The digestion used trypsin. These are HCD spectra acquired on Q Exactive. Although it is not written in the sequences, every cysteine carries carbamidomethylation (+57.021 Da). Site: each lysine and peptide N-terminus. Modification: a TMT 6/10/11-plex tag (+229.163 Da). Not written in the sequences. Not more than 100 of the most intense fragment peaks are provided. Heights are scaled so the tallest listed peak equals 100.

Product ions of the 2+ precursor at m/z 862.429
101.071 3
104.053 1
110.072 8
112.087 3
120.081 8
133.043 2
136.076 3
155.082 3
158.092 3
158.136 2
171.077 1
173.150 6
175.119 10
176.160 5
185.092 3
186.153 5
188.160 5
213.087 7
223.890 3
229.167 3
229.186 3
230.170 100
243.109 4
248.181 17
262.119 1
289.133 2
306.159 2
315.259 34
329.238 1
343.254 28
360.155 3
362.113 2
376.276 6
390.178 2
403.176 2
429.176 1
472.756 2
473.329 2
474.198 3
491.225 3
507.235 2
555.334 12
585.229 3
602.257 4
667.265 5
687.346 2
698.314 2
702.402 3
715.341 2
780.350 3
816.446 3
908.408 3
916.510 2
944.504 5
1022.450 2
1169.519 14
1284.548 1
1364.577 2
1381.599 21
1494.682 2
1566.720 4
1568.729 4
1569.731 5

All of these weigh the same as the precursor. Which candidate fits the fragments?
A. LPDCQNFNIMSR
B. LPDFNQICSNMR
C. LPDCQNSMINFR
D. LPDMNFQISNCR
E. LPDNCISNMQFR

The answer is LPDFNQICSNMR, option B. Matched b and y ions per candidate: 6 for A, 15 for B, 6 for C, 6 for D and 6 for E.

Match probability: 0.99
Interpreted peaks: 230.17 -> cleaved tag, 315.26 -> a1, 343.25 -> b1, 1381.60 -> y11, 1169.52 -> y9, 555.33 -> b3, 175.12 -> y1, 120.08 -> F immonium, 213.09 -> int. PD, 667.27 -> y5, 944.50 -> b6, 602.26 -> int. PDFNQ, 243.11 -> int. NQ, 780.35 -> y6, 816.45 -> b5, 158.09 -> y1-17, 702.40 -> b4, 474.20 -> int. PDFN, 908.41 -> y7, 185.09 -> int. PD-28, 101.07 -> Q immonium, 112.09 -> R-17 immonium, 360.16 -> int. PDF, 390.18 -> int. FNQ, 507.24 -> y4, 403.18 -> y3-17, 715.34 -> int. PDFNQI, 1364.58 -> y11-17, 362.11 -> int. CSN, 306.16 -> y2, 133.04 -> C(cam) immonium, 916.51 -> a6, 289.13 -> y2-17, 1022.45 -> y8, 104.05 -> M immonium, 262.12 -> int. FN, 1284.55 -> y10